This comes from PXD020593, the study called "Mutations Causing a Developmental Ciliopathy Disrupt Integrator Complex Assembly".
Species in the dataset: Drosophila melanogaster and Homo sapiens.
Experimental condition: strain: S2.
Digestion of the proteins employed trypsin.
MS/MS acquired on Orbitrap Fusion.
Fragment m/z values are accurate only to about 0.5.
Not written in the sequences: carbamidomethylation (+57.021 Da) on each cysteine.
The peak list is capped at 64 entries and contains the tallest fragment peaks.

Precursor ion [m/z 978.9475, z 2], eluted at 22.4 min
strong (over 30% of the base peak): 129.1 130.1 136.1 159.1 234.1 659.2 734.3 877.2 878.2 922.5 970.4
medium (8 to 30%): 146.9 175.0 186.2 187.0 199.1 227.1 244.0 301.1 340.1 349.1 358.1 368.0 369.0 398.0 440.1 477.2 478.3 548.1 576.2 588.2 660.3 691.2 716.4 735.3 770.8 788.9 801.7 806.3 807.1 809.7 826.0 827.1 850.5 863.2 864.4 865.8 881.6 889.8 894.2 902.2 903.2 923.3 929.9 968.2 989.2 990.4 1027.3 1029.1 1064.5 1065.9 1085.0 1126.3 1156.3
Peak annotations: 175.0: y1 +R | 659.2: y5 | 902.2: y7 +QD | 989.2: y8 +S | 1126.3: y9 +H | 716.4: y12++ +SAF | 922.5: y15++ +PEW | 340.1: b3 +IPE | 478.3: y4-H2O | 970.4: p-H2O++ | 136.1: imm(Y) | 159.1: imm(W) | 660.3: y5 iso1
Assignment: IPEWSAFHSQDYGYTR, probability 0.98
Modified residues: none
Elemental formula: C90H121N23O27
Cleavages seen: 8 of 15
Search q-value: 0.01
Neutral mass: 1955.880 Da
Order not shown by the fragments: P2-E3, S5-F7, Q10-D11, Y12-T15